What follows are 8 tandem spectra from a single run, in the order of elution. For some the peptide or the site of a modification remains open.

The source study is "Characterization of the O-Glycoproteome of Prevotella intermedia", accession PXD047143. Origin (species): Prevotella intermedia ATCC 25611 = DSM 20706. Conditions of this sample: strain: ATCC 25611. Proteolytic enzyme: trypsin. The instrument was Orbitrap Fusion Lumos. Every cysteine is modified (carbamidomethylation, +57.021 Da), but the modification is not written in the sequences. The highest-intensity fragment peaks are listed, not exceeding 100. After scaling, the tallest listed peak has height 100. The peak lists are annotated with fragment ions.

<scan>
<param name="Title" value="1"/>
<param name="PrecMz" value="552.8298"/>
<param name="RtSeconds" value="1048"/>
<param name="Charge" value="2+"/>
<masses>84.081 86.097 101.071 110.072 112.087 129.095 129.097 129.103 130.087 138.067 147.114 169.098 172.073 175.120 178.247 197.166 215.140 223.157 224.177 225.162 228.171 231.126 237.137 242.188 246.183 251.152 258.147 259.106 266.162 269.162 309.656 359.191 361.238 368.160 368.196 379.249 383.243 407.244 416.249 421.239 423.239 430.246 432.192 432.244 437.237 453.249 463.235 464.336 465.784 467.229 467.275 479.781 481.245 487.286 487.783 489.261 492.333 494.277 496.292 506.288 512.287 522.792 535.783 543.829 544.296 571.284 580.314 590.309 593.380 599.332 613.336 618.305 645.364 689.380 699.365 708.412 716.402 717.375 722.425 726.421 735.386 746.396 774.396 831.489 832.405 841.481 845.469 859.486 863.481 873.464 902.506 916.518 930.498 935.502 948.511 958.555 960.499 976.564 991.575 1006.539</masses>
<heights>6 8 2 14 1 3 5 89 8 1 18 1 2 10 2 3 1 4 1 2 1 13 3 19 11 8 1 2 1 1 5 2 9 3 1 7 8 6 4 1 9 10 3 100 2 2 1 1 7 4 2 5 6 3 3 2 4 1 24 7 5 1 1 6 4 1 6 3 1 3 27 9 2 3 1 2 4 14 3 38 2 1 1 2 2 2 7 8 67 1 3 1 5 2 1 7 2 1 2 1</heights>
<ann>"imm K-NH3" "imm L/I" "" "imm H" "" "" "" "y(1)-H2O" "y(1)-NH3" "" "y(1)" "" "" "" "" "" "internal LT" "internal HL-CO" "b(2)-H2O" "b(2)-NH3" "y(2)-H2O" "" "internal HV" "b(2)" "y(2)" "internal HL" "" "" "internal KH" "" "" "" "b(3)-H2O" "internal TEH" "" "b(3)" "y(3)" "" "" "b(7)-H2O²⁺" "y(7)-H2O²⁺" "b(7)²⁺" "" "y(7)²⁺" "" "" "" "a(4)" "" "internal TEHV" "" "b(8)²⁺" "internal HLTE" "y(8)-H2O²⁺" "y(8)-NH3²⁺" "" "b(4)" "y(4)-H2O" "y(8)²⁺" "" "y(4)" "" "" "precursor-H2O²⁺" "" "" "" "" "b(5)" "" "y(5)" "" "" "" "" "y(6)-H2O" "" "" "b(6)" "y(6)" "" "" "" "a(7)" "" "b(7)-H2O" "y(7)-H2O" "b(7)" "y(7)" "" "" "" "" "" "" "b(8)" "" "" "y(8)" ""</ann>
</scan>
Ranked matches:
* IKHLTEHVK: 99%
Molecular formula: C50H85N15O13
Observed mass: 1103.645 Da
Order taken from the database: none

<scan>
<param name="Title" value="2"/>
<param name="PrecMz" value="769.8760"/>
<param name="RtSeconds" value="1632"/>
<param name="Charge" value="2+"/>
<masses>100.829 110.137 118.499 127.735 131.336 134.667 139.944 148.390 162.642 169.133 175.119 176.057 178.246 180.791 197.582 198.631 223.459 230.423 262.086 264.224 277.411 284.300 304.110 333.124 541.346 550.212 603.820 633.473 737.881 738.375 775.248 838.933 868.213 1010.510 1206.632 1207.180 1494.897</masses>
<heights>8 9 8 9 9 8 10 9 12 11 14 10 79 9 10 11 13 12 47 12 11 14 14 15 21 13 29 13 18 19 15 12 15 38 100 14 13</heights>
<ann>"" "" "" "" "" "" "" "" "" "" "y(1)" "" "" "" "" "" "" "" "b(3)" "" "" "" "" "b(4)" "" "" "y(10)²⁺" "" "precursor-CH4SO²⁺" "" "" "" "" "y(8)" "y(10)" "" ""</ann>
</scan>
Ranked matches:
* GGM(+15.99)APVGEFCTLKR: 90%
Molecular formula: C65H107N19O20S2
Observed mass: 1537.737 Da
Order taken from the database: G1-M3, P5-V6, G7-K13

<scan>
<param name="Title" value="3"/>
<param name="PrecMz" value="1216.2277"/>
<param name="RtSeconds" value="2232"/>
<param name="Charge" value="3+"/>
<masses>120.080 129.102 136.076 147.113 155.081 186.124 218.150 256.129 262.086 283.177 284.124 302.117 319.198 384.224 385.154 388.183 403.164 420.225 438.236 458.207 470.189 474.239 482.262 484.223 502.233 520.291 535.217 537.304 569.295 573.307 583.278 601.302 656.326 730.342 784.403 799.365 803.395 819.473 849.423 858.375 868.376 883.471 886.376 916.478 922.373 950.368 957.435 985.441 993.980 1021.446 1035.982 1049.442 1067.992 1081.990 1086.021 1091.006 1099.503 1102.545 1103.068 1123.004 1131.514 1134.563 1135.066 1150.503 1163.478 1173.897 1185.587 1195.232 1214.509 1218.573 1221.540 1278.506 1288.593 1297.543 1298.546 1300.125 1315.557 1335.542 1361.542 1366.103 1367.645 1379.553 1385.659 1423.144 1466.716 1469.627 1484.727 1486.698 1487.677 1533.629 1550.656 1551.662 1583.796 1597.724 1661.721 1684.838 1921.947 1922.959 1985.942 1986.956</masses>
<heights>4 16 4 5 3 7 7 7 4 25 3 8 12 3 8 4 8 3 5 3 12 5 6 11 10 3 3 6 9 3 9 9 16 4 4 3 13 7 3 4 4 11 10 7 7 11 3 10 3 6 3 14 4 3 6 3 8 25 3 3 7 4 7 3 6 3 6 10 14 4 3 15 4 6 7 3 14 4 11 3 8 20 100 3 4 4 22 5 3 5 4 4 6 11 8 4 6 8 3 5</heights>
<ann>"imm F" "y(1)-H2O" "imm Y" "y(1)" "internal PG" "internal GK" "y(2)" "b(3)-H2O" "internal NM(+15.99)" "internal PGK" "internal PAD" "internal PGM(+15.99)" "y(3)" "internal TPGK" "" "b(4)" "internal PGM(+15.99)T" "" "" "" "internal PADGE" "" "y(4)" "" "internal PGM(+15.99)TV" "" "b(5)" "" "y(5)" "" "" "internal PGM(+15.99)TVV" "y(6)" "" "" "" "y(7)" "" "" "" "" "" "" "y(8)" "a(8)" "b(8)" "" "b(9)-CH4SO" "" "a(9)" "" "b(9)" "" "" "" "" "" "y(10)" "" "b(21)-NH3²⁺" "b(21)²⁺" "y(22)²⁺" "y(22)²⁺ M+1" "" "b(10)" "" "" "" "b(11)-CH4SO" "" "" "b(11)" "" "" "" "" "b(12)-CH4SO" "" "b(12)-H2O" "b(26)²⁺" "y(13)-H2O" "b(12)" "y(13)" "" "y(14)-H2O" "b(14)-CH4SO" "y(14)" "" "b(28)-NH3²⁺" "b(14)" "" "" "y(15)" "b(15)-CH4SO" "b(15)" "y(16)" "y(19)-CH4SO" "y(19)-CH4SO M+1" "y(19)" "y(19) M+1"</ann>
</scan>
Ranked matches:
* SSVNM(+15.99)YDHVNDTPGKPGM(+15.99)TVVPADGELFSSYTAK: 99%
Molecular formula: C157H240N40O56S2
Observed mass: 3645.661 Da
Order taken from the database: S1-N4, Y6-H8, P13-G14, P16-M18, P22-D24, G25-E26

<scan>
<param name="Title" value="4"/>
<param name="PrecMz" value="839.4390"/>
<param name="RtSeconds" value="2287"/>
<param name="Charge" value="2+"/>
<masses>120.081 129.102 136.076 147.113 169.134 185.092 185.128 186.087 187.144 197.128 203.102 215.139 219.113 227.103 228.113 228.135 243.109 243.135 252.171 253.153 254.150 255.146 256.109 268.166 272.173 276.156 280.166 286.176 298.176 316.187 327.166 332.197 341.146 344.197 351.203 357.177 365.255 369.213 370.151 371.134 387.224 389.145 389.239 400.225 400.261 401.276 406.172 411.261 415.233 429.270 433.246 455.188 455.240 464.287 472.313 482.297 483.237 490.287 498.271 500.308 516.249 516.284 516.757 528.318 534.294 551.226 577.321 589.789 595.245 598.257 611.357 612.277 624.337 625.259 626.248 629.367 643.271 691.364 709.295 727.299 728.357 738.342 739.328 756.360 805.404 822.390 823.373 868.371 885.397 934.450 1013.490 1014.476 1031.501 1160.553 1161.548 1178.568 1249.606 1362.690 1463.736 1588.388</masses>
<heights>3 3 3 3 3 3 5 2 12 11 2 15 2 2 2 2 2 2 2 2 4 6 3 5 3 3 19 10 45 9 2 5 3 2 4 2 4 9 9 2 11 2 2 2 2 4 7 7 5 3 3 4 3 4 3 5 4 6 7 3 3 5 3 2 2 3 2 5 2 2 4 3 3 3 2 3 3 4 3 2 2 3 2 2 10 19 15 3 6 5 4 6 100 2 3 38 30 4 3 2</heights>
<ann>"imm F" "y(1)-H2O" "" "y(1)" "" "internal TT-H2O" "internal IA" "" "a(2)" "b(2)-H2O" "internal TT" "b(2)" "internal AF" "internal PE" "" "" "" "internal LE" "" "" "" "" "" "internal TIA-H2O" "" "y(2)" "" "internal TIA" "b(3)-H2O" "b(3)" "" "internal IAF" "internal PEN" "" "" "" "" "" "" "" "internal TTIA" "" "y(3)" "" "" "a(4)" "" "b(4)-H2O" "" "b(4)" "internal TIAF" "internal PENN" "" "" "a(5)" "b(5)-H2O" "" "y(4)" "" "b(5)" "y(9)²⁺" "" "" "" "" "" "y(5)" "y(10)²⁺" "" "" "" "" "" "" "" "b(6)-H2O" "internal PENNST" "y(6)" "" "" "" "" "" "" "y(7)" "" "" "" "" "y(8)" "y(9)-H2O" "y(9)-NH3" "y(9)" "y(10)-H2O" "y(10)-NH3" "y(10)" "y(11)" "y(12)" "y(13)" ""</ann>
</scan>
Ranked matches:
* LTTIAFPENNSTLEK: 99%
Molecular formula: C74H120N18O26
Observed mass: 1676.863 Da
Order taken from the database: L1-T2

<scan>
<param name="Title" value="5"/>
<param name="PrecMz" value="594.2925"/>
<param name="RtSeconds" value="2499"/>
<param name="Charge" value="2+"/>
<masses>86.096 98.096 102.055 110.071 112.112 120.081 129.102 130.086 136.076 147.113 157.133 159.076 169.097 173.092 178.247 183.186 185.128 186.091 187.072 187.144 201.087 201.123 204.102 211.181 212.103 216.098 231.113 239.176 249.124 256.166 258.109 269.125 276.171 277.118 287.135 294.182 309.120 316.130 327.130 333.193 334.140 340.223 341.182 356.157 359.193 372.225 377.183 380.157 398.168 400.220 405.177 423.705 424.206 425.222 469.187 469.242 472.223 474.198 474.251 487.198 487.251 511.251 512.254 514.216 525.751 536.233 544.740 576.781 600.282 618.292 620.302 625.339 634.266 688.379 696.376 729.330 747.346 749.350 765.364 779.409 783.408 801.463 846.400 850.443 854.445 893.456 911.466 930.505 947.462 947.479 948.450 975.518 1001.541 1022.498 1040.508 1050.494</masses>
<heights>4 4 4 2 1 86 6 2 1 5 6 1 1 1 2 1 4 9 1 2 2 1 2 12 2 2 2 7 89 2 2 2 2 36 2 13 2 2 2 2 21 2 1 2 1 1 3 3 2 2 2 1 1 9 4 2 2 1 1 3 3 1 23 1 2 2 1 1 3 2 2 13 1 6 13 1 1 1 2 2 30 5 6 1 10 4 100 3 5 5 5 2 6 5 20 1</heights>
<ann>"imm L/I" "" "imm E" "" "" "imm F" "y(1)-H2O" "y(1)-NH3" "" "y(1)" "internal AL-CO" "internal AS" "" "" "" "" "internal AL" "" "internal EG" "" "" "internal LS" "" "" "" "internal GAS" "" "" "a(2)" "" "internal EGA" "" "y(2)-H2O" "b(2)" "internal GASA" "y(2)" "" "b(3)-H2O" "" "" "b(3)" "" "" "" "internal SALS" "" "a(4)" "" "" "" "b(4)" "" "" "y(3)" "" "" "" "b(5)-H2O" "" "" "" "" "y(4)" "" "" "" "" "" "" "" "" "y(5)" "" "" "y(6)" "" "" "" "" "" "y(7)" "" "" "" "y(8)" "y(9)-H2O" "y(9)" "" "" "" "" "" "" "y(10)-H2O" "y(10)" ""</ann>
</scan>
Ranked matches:
* FEGASALSMFK: 99%
Molecular formula: C54H82N12O16S
Observed mass: 1186.570 Da
Order taken from the database: none

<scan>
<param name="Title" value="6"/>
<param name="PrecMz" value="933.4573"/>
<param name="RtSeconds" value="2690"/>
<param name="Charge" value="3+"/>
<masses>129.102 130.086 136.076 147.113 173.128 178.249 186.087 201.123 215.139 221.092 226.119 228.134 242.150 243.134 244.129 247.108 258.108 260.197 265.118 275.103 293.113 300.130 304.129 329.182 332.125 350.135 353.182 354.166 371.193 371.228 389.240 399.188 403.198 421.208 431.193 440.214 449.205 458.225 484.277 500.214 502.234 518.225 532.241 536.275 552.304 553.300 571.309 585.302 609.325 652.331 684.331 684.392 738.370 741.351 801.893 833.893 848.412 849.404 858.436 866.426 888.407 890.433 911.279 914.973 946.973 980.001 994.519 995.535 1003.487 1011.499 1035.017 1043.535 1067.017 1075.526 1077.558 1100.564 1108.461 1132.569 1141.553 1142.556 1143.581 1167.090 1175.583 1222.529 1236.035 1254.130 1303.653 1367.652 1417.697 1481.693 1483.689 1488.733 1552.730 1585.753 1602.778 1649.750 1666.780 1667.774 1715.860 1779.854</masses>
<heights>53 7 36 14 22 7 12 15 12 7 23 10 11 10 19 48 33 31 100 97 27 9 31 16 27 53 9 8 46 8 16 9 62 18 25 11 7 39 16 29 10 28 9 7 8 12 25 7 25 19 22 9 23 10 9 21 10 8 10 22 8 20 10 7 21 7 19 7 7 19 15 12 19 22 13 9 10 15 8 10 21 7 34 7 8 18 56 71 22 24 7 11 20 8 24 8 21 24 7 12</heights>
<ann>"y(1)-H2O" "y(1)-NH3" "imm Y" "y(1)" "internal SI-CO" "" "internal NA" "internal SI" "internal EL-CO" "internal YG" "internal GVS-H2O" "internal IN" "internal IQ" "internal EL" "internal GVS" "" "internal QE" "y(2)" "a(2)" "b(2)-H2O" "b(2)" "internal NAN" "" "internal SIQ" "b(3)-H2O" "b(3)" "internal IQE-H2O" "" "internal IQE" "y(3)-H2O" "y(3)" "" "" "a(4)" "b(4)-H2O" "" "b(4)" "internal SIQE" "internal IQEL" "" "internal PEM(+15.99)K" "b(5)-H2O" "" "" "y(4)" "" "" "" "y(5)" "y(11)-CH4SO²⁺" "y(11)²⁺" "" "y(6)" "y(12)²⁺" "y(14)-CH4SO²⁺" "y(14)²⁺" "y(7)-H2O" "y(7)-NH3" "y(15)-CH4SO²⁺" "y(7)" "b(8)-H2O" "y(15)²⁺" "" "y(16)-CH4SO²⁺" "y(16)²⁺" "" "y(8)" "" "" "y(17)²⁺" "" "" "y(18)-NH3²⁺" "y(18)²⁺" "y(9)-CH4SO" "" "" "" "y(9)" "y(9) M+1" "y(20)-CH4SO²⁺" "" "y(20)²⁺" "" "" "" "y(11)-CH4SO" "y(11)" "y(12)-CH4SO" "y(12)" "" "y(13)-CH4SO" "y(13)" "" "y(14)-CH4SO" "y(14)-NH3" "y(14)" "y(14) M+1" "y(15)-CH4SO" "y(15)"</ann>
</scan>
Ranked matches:
* EYGVSIQELINANPEM(+15.99)KQEGYELK: 99%
Molecular formula: C122H192N30O43S
Observed mass: 2797.350 Da
Order taken from the database: E1-Y2, S5-I6, P14-E15

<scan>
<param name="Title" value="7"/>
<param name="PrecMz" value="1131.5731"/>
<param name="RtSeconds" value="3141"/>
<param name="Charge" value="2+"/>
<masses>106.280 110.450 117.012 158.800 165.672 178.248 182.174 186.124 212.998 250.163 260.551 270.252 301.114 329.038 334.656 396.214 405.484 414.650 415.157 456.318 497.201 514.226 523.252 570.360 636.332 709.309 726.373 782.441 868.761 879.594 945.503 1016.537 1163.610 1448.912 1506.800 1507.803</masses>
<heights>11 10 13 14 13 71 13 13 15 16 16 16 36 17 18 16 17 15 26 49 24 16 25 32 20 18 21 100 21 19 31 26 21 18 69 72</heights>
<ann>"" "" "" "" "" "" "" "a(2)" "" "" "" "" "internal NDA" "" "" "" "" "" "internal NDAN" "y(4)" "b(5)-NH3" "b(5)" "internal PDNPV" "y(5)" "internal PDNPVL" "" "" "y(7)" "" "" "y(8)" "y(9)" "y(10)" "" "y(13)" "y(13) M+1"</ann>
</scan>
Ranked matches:
* VNDANIEPVFFAYPDNPVLK: 90%
Molecular formula: C106H156N24O31
Observed mass: 2261.132 Da
Order taken from the database: V1-N5, I6-E7, P8-F10, P14-D15, P17-K20

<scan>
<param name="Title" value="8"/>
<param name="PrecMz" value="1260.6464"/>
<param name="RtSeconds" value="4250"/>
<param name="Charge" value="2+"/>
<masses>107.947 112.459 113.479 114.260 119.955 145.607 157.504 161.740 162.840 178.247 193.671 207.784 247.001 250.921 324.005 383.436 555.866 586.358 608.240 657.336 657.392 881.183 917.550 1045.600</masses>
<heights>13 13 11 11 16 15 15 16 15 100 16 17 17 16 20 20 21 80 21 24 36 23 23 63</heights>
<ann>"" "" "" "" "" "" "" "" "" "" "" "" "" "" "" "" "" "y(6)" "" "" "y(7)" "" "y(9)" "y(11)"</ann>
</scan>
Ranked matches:
* DSGFSIFYM(+15.99)AINIGALFAPTAAVK: 60%
Observed mass: 2519.278 Da